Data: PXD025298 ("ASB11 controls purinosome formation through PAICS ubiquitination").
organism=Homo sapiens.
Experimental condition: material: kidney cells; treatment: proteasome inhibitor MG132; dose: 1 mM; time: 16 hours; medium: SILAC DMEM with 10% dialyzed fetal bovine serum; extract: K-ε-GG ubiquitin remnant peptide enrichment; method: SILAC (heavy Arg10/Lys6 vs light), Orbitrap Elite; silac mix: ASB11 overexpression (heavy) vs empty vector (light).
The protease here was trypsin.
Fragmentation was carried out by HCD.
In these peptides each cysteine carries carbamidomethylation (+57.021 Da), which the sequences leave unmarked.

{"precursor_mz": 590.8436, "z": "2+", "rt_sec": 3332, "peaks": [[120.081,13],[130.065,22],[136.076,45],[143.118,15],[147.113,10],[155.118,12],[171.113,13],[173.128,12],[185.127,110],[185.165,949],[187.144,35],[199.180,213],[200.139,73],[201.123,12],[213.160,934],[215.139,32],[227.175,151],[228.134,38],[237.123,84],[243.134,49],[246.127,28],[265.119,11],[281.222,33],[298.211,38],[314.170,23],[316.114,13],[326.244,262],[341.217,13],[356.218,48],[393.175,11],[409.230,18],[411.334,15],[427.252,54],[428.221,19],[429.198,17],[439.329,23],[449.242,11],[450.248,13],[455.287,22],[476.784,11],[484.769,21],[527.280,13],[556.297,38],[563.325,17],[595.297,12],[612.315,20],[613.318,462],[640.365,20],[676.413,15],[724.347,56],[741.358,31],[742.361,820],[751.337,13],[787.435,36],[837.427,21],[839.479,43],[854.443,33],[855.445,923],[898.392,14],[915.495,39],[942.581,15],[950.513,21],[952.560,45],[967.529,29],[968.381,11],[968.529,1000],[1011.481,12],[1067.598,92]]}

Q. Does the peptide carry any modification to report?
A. Reportable modification: yes; a heavy SILAC label on R10.

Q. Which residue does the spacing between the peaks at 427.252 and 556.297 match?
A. A residue mass of 129.043, that of glutamate (E), matches the observed gap of 129.045.

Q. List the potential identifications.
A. LVILEGELER[Label:13C(6)15N(4)]
Estimated confidence: 0.99

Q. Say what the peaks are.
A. y1+ (185.127) | y2+ (314.170) | y3+ (427.252) | y4+ (556.297) | y5+ (613.318) | y6+ (742.361) | y7+ (855.445) | y8+ (968.529) | y8++ (484.769) | y9+ (1067.598) | b2+ (213.160) | b3+ (326.244) | b4+ (439.329) | y6-H2O+ (724.347) | y7-H2O+ (837.427) | y8-H2O+ (950.513) | a2+ (185.165) | a4+ (411.334) | IL-CO internal (199.180) | LE-CO internal (215.139) | IL internal (227.175) | LE internal (243.134) | EGE internal (316.114) | ILE internal (356.218) | LEGE internal (429.198) | VILE internal (455.287)

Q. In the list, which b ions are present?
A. b2, b3 and b4.

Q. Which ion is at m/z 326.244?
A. That peak, m/z 326.244, is b3+: the first 3 residues (LVI), charge 1+.

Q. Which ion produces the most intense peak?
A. That's y8+ at m/z 968.529, in other words the last 8 residues (ILEGELER), charge 1+.

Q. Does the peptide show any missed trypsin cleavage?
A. Zero missed sites.